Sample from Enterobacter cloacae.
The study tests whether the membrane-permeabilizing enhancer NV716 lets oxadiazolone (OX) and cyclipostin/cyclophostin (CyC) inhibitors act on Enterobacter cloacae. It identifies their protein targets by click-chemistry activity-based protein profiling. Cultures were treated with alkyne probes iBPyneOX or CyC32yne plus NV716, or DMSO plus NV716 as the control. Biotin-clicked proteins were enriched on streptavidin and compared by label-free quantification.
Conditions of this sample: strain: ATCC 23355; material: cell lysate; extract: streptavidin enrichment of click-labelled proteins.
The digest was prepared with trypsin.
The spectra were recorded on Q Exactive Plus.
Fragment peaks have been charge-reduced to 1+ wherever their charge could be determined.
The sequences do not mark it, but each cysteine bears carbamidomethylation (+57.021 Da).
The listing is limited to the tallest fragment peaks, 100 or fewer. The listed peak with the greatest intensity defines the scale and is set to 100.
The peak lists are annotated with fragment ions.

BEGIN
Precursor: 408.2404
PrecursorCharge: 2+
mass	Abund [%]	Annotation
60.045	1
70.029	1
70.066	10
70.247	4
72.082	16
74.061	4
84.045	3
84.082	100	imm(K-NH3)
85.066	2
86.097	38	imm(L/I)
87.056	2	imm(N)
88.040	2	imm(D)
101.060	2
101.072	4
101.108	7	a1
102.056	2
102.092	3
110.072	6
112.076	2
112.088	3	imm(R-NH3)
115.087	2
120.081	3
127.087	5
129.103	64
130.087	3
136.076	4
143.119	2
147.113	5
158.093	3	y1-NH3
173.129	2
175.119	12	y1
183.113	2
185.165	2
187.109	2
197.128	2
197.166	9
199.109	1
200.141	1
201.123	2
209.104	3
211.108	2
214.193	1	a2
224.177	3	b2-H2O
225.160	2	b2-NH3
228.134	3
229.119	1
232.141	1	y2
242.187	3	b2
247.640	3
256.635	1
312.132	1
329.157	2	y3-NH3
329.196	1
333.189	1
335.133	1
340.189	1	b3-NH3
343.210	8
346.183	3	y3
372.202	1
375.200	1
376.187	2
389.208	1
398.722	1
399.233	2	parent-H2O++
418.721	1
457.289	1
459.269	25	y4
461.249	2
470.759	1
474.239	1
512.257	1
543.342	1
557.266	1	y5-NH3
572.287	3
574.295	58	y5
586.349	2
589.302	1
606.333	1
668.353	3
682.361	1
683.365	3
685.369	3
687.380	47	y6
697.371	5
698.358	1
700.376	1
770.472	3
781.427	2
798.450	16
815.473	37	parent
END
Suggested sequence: KLDLNGR - high
Modified residues: none; Calculated mass: 814.4661 Da; Cleavages seen: 6 of 6